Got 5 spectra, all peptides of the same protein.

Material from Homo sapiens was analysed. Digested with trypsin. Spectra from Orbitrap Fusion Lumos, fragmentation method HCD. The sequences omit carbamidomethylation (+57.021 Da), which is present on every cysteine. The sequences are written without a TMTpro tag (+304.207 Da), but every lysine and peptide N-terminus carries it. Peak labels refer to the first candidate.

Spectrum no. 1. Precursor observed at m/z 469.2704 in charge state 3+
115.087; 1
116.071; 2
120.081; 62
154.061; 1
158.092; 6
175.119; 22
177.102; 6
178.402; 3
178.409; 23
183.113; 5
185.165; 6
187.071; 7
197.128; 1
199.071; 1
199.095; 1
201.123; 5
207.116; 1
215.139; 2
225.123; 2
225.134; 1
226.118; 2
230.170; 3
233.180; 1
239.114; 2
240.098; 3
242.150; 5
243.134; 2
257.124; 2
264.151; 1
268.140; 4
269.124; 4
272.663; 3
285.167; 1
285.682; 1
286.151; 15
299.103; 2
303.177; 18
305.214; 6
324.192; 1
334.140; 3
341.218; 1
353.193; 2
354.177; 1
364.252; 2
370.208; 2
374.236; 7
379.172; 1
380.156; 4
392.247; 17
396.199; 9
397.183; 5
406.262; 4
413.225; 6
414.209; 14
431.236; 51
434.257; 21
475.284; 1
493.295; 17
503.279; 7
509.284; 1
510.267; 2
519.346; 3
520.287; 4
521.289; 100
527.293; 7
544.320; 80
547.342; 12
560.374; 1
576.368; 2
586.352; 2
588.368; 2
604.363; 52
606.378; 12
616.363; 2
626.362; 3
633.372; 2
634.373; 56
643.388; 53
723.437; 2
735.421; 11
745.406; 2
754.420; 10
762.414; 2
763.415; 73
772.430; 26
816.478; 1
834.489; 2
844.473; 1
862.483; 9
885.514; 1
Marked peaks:
175.119,y1
303.177,y2
431.236,y3
544.320,y4
272.663,y4²⁺
643.388,y5
772.430,y6
885.514,y7
392.247,b1
521.289,b2
634.373,b3
763.415,b4
862.483,b5
158.092,y1-NH3
285.167,y2-H2O
286.151,y2-NH3
413.225,y3-H2O
414.209,y3-NH3
527.293,y4-NH3
264.151,y4-NH3²⁺
626.362,y5-NH3
754.420,y6-H2O
434.257,y7-H2O²⁺
503.279,b2-H2O
616.363,b3-H2O
745.406,b4-H2O
844.473,b5-H2O
364.252,a1
493.295,a2
606.378,a3
735.421,a4
834.489,a5
215.139,int EL-CO
225.123,int EL-H2O
242.150,int LQ
243.134,int EL
257.124,int QQ
341.218,int VLQ
370.208,int LQQ
305.214,tag ion
Match: SELEVLQQR
Assignment confidence: 0.99

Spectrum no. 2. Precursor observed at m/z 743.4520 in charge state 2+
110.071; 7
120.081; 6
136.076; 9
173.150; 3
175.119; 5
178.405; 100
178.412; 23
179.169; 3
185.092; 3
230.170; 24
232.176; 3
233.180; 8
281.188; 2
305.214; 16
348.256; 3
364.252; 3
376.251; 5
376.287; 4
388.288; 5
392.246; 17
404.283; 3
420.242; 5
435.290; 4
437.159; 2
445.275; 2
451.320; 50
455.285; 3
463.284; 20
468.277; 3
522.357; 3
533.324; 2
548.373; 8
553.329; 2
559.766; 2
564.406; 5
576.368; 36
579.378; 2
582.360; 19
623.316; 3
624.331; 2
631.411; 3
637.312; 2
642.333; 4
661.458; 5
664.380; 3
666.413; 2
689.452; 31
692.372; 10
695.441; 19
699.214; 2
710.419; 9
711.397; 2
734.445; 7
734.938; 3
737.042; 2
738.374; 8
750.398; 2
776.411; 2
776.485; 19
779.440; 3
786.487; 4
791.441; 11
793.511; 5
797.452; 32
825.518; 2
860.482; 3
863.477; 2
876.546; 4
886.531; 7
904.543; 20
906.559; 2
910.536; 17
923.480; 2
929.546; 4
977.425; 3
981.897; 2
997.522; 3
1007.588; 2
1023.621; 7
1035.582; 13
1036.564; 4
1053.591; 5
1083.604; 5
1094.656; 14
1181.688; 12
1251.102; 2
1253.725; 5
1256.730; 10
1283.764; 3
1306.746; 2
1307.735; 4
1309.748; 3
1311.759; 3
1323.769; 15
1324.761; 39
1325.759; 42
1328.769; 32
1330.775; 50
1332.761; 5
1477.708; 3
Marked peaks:
451.320,y1
582.360,y2
710.419,y3
797.452,y4
910.536,y5
1023.621,y6
1094.656,y7
392.246,b1
463.284,b2
576.368,b3
689.452,b4
776.485,b5
904.543,b6
1035.582,b7
779.440,y4-H2O
445.275,b2-H2O
886.531,b6-H2O
364.252,a1
435.290,a2
548.373,a3
661.458,a4
876.546,a6
1007.588,a7
734.445,prec-H2O²⁺
734.938,prec-NH3²⁺
305.214,tag ion
Match: SALLSQMK
Assignment confidence: 0.99

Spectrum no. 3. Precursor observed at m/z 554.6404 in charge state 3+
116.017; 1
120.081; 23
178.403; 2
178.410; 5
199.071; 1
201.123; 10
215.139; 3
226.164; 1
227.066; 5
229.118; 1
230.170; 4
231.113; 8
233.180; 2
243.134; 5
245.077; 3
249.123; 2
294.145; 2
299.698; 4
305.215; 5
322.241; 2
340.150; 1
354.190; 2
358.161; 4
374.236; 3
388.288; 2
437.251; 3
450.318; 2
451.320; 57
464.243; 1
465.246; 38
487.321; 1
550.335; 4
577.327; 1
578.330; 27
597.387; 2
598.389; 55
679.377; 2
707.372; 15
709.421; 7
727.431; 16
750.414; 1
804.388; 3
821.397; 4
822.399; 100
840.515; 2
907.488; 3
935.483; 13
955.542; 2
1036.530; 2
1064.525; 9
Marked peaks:
451.320,y1
226.164,y1²⁺
598.389,y2
299.698,y2²⁺
727.431,y3
840.515,y4
955.542,y5
465.246,b1
578.330,b2
707.372,b3
822.399,b4
935.483,b5
1064.525,b6
709.421,y3-H2O
804.388,b4-H2O
437.251,a1
550.335,a2
679.377,a3
907.488,a5
1036.530,a6
201.123,int DL-CO
215.139,int LE-CO
227.066,int ED-H2O
229.118,int DL
243.134,int LE
245.077,int ED
340.150,int LED-H2O
358.161,int LED
120.081,immonium F
305.215,tag ion
Match: CLEDLEFK
Assignment confidence: 0.99

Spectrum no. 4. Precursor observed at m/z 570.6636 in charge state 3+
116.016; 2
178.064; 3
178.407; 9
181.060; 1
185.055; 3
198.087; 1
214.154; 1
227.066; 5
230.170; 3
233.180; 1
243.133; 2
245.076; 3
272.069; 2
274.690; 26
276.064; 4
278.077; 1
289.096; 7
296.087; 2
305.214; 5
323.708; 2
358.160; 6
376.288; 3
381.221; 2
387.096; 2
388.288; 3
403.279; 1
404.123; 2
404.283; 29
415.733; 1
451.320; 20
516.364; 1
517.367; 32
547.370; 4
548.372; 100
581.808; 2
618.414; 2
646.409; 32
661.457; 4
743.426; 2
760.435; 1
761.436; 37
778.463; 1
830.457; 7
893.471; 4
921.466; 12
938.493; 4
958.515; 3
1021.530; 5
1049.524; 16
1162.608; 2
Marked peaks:
451.320,y1
548.372,y2
274.690,y2²⁺
661.457,y3
404.283,b1
517.367,b2
646.409,b3
761.436,b4
921.466,b5
1049.524,b6
1162.608,b7
743.426,b4-H2O
376.288,a1
618.414,a3
893.471,a5
1021.530,a6
227.066,int ED-H2O
243.133,int LE
245.076,int ED
276.064,int DC
289.096,int CQ
358.160,int LED
404.123,int DCQ
305.214,tag ion
Match: VLEDCQLPK
Assignment confidence: 0.99

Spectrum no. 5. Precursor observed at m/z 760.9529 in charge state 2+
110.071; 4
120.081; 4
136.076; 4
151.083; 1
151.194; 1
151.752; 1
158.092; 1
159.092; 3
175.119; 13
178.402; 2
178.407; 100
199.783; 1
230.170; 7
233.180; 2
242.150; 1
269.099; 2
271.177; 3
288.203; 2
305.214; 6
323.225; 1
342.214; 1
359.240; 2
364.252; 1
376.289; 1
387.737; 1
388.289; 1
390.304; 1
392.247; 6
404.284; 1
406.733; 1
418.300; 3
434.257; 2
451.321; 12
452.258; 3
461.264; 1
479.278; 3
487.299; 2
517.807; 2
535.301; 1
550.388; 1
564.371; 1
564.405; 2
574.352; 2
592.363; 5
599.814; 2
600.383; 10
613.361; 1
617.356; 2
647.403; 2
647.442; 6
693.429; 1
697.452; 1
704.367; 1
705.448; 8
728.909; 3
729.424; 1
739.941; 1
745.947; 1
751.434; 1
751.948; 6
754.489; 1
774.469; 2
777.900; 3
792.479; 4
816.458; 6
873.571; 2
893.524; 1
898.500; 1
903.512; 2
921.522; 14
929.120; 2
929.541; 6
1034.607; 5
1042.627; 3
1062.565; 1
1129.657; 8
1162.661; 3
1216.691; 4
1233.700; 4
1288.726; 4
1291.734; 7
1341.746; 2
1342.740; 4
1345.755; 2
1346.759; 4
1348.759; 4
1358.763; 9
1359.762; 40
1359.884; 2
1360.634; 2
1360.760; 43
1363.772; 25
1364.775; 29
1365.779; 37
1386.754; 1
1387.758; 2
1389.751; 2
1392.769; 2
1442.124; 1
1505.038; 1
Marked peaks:
175.119,y1
288.203,y2
359.240,y3
487.299,y4
600.383,y5
729.424,y6
816.458,y7
929.541,y8
1042.627,y9
1129.657,y10
392.247,b1
479.278,b2
592.363,b3
705.448,b4
792.479,b5
921.522,b6
1034.607,b7
1162.661,b8
1233.700,b9
158.092,y1-NH3
271.177,y2-NH3
342.214,y3-NH3
461.264,b2-H2O
574.352,b3-H2O
774.469,b5-H2O
903.512,b6-H2O
364.252,a1
564.371,a3
893.524,a6
751.948,prec-H2O²⁺
305.214,tag ion
Match: SSLLSEIQALR
Assignment confidence: 0.99

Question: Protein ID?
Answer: Pericentrin (PCNT, O95613).